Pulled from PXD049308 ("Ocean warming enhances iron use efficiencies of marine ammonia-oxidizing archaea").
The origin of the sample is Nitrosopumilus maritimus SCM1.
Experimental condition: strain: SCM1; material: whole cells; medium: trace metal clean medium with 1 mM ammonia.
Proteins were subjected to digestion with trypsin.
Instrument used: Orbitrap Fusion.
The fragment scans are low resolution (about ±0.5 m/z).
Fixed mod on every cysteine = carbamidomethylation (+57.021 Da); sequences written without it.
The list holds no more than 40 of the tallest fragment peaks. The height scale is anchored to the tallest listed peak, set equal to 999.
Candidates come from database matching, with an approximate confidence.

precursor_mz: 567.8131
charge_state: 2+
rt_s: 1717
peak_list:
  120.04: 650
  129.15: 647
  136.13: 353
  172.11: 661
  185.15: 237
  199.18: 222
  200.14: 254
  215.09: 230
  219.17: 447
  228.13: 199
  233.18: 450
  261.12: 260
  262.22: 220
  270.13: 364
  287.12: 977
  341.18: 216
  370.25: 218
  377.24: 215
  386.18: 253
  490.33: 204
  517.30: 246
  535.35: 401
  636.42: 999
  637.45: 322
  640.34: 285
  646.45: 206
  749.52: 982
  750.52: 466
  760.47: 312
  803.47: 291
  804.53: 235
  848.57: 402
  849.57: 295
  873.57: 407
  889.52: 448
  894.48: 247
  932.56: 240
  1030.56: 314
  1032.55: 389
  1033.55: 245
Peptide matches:
* NGDVITFQIK	0.99
Calculated mass: 1133.6081 Da; Mass error: +3.1 ppm; Bonds covered: 5 of 9; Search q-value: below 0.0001; Source protein: SirA family protein (Nmar_0669, A9A476); Protein positions: 66-75; Precursor neutral mass: 1133.612 Da
Fragment ions: 535.35 -> y4; 636.42 -> y5; 749.52 -> y6; 848.57 -> y7; 172.11 -> b2; 287.12 -> b3; 386.18 -> b4; 129.15 -> y1-H2O; 370.25 -> y3-H2O; 517.30 -> y4-H2O; 270.13 -> b3-NH3; 120.04 -> immonium F; 637.45 -> y5 isotope; 750.52 -> y6 isotope